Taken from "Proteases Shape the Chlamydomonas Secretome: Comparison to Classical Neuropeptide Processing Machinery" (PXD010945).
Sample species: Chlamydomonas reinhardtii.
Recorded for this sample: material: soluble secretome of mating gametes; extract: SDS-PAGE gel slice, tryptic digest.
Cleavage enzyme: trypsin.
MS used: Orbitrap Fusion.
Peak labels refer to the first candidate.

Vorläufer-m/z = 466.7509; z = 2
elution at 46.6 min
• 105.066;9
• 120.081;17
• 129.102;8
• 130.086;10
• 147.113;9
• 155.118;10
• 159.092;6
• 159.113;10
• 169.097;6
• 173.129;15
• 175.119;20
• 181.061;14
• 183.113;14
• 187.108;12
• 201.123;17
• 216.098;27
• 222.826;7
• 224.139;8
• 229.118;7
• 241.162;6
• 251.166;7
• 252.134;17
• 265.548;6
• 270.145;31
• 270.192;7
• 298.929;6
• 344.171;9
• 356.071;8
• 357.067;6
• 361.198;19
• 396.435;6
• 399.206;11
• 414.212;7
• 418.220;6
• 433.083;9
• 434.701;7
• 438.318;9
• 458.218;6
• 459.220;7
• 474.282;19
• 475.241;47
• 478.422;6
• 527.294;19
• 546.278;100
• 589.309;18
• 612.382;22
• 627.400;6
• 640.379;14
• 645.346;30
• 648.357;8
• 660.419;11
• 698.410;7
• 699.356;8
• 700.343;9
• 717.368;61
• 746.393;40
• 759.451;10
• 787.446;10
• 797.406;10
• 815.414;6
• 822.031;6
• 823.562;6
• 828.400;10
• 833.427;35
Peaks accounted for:
y5+: 546.278
y4+: 475.241
y7+: 746.393
y8+: 833.427
b3-H2O+: 270.145
y6+: 645.346
y1+: 175.119
y2+: 361.198
internal-TV: 201.123
internal-TV-CO: 173.129
internal-TV-H2O: 183.113
b2+: 187.108
a2+: 159.113
y2-NH3+: 344.171
b2-H2O+: 169.097
imm(W): 159.092
y3+: 418.220
y4-NH3+: 458.218
y8-H2O+: 815.414
First choice: VSTVAGGWR
Confidence: 0.99
Modifications: none
Elemental formula: C41H65N13O12
Backbone bonds with an ion: 8 of 8
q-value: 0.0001
Neutral mass: 931.487 Da